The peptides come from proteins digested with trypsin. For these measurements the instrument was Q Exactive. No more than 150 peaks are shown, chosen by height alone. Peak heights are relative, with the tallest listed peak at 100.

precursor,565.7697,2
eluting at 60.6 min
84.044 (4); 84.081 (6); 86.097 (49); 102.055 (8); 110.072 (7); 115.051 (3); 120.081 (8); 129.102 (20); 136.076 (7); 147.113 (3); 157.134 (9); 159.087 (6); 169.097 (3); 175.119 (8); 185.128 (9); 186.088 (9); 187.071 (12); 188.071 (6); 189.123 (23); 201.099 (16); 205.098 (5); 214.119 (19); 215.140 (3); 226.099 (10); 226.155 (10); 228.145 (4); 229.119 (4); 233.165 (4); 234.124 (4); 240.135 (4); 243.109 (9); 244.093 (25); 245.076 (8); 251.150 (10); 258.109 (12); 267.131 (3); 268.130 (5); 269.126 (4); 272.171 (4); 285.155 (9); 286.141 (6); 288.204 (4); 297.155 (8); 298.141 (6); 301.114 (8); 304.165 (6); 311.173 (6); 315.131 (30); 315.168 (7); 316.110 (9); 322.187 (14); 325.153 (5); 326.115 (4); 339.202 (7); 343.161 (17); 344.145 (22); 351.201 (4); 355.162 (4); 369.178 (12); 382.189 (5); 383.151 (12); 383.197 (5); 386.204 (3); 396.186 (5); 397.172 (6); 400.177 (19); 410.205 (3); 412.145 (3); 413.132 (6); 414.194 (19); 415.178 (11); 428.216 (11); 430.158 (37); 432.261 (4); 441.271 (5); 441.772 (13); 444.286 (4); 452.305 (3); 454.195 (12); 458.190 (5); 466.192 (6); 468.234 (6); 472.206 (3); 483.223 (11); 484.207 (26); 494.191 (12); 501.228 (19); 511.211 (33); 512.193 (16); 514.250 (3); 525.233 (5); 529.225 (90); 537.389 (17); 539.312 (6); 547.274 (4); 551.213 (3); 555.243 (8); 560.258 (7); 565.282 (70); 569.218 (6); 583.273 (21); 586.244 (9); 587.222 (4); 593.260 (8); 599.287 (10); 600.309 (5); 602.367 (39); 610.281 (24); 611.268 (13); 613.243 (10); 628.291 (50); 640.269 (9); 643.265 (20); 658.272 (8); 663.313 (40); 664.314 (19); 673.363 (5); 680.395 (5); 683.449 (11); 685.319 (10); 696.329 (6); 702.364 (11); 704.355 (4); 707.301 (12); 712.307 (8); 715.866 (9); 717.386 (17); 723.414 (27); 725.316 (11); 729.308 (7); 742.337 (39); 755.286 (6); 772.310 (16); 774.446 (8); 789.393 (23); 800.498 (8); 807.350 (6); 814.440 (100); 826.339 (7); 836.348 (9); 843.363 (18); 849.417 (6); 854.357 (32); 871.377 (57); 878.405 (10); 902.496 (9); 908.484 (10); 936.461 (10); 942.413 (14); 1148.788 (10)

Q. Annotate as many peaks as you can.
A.
y2+: 189.123
b2+: 214.119
b3+: 285.155
b4+: 400.177
b5+: 529.225
b6+: 628.291
b7+: 685.319
b8+: 742.337
b9+: 871.377
b10+: 942.413
y5-H2O+: 428.216
b3-NH3+: 268.130
b4-NH3+: 383.151
b5-H2O+: 511.211
b5-NH3+: 512.193
b6-H2O+: 610.281
b6-NH3+: 611.268
b8-NH3+: 725.316
b9-NH3+: 854.357
a5+: 501.228
int. GGE: 244.093
int. GEA: 258.109
int. EVG: 286.141
int. NAD: 301.114
int. GGEA: 315.131
int. EVGG: 343.161
int. DEV: 344.145
int. NADE: 430.158
immonium E-H2O: 84.044
immonium L/I: 86.097
immonium E: 102.055

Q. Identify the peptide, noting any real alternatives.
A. VNADEVGGEALG
Conf.: confident, 99%

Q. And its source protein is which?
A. Beta-globin (Hbbt1, A8DUK2), residues 19 to 30 (other genes whose proteins hold it: 1).

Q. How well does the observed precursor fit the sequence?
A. The calculated value is m/z 565.7698, and the resulting error is -0.3 ppm.